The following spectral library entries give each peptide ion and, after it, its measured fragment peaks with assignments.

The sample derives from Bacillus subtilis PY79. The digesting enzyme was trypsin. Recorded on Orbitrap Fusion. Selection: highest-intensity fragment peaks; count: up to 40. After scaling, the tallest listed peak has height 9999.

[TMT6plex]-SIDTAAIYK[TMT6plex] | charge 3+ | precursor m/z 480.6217
m/z 901.523 intensiteit 220 b7
m/z 788.438 intensiteit 4851 b6
m/z 770.426 intensiteit 127 b6-18
m/z 760.443 intensiteit 945 a6
m/z 723.463 intensiteit 837 y4
m/z 717.400 intensiteit 7231 b5
m/z 716.405 intensiteit 144
m/z 699.390 intensiteit 1048 b5-18
m/z 689.406 intensiteit 1606 a5
m/z 673.374 intensiteit 504
m/z 652.426 intensiteit 1764 y3
m/z 646.363 intensiteit 5610 b4
m/z 645.373 intensiteit 250
m/z 628.353 intensiteit 3076 b4-18
m/z 618.368 intensiteit 509 a4
m/z 602.336 intensiteit 660
m/z 545.315 intensiteit 4821 b3
m/z 539.341 intensiteit 9999 y2
m/z 538.338 intensiteit 216
m/z 505.320 intensiteit 128
m/z 473.330 intensiteit 132
m/z 447.314 intensiteit 164
m/z 430.287 intensiteit 1052 b2
m/z 402.292 intensiteit 311 a2
m/z 381.214 intensiteit 172
m/z 376.277 intensiteit 5151 y1
m/z 375.274 intensiteit 136
m/z 359.250 intensiteit 148 y1-17
m/z 317.203 intensiteit 671 b1
m/z 289.208 intensiteit 143 a1
m/z 259.267 intensiteit 4975
m/z 249.160 intensiteit 193
m/z 248.181 intensiteit 172
m/z 230.171 intensiteit 1816 tag ion
m/z 199.072 intensiteit 123
m/z 188.160 intensiteit 143
m/z 176.160 intensiteit 276
m/z 157.134 intensiteit 655
m/z 136.076 intensiteit 1693 imm(Y)
m/z 110.071 intensiteit 302
Est. probability: 99%

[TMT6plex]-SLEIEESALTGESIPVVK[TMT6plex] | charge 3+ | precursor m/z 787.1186
m/z 1302.696 intensiteit 564 b10
m/z 1213.722 intensiteit 450
m/z 1201.653 intensiteit 1147 b9
m/z 1088.569 intensiteit 3532 b8
m/z 1070.558 intensiteit 2829 b8-18
m/z 1017.533 intensiteit 3047 b7
m/z 999.521 intensiteit 4209 b7-18
m/z 950.506 intensiteit 464
m/z 930.500 intensiteit 3022 b6
m/z 902.506 intensiteit 364 a6
m/z 837.422 intensiteit 837
m/z 801.458 intensiteit 4699 b5
m/z 784.551 intensiteit 394 y5
m/z 672.414 intensiteit 3484 b4
m/z 671.467 intensiteit 9999 y4
m/z 645.379 intensiteit 558
m/z 574.414 intensiteit 981 y3
m/z 559.331 intensiteit 2893 b3
m/z 475.346 intensiteit 3137 y2
m/z 473.330 intensiteit 885
m/z 433.298 intensiteit 607
m/z 430.287 intensiteit 447 b2
m/z 376.277 intensiteit 4392 y1
m/z 357.142 intensiteit 390
m/z 259.269 intensiteit 9853
m/z 256.093 intensiteit 383
m/z 248.181 intensiteit 1092
m/z 230.171 intensiteit 3779 tag ion
m/z 215.140 intensiteit 418 internal-LT
m/z 199.072 intensiteit 562
m/z 197.129 intensiteit 691 internal-PV
m/z 178.232 intensiteit 502
m/z 176.160 intensiteit 398
m/z 169.134 intensiteit 901 internal-PV-28
m/z 167.093 intensiteit 579
m/z 159.077 intensiteit 404 internal-SA
m/z 136.076 intensiteit 812
m/z 120.081 intensiteit 545
m/z 110.071 intensiteit 629
m/z 102.055 intensiteit 533 imm(E)
Est. probability: 99%